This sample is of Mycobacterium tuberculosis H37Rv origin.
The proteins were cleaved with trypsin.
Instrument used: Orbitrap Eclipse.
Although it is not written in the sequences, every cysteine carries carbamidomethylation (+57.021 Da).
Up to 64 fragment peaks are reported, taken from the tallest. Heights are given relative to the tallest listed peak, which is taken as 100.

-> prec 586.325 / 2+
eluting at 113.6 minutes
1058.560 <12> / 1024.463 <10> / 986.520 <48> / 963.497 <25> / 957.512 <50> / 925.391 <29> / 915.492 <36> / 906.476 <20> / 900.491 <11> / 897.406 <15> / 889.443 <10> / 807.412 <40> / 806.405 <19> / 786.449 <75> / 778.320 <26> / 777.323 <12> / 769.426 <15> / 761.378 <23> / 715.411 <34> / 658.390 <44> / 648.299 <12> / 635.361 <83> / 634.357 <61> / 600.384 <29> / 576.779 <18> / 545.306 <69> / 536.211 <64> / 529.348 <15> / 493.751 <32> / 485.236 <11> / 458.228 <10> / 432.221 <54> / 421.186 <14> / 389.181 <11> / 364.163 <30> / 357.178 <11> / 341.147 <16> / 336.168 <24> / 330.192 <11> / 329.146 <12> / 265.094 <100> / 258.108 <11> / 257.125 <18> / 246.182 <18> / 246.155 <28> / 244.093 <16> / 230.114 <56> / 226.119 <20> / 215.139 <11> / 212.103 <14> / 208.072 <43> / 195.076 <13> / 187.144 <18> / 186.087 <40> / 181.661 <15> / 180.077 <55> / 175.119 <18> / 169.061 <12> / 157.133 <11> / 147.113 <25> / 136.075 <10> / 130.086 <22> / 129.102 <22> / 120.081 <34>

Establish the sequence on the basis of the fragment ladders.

The precursor m/z of 586.325 at charge 2+ translates to a neutral mass of 1170.635 Da.

For the y series, read from the C-terminus and start from water plus a proton (19.018):
y1 175.119: +156.101 = R
y? 529.348: +354.229 = a gap that this step does not resolve
y? 600.384: +71.036 = A
y? 715.411: +115.027 = D
y? 786.449: +71.038 = A
y? 900.491: +114.042 = N
y? 957.512: +57.021 = G
y? 1058.560: +101.048 = T
From the final y ion to the whole peptide (MH+): 113.08 = L/I

So far the sequence reads LTGNADA[354.229 Da]R, with masses in place of the unread parts. L = Leu or Ile.

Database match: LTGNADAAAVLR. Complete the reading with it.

AAVL accounts for the 354.229 gap (calc. 354.227).
Total: 1170.636 Da calculated, 1170.635 Da from the precursor.

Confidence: secure
Peak annotations: y1 = 175.119 | a2 = 187.144 | b2 = 215.139 | y5 = 529.348 | y6 = 600.384 | y7 = 715.411 | y8-NH3 = 769.426 | y8 = 786.449 | y9 = 900.491 | y10 = 957.512 | y11 = 1058.560